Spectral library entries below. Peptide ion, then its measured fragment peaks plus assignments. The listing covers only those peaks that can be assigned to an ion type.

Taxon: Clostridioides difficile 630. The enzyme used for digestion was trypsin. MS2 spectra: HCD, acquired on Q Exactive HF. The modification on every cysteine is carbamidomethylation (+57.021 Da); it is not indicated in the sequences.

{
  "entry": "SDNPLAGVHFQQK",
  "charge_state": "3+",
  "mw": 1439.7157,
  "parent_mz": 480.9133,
  "m_z": [129.103, 203.066, 914.479, 120.081, 147.113, 185.056, 687.360, 130.087, 175.072, 457.747, 562.818, 550.297, 843.446, 110.072, 1027.569, 514.293, 258.146, 344.183, 897.462, 375.546, 325.186, 365.195, 422.223, 282.181, 242.149, 257.161, 289.115],
  "y": [1000, 779, 679, 552, 520, 458, 421, 365, 341, 317, 289, 257, 256, 219, 188, 186, 125, 124, 87, 85, 80, 75, 67, 61, 58, 55, 50],
  "annotation": ["y1-H2O", "b2", "y8", "F immonium", "y1", "b2-H2O", "y5", "y1-NH3", "a2", "y8^2+", "y10^2+", "y4", "y7", "H immonium", "y9", "y9^2+", "y2-NH3", "y5^2+", "y8-NH3", "y10^3+", "internal NPL", "internal AGVH", "y7^2+", "internal PLA", "internal LAG", "y2-H2O", "a3"]
}
Confidence: near certain

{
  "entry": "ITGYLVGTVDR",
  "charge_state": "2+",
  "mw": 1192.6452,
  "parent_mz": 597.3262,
  "m_z": [215.139, 979.520, 547.286, 646.352, 175.119, 759.437, 187.145, 136.076, 1080.564, 254.150, 197.129, 322.139, 407.230, 490.262, 435.227, 273.119, 304.132, 334.173, 290.147, 272.160, 158.094, 529.275],
  "y": [1000, 911, 797, 713, 662, 639, 584, 501, 411, 403, 380, 280, 162, 155, 132, 110, 110, 90, 63, 52, 49, 41],
  "annotation": ["b2", "y9", "y5", "y6", "y1", "y7", "a2", "Y immonium", "y10", "b3-H2O", "b2-H2O", "internal TGY", "a4", "y4", "b4", "y2-NH3", "internal TGY-H2O", "internal GYL", "y2", "b3", "y1-NH3", "y5-H2O"]
}
Confidence: very likely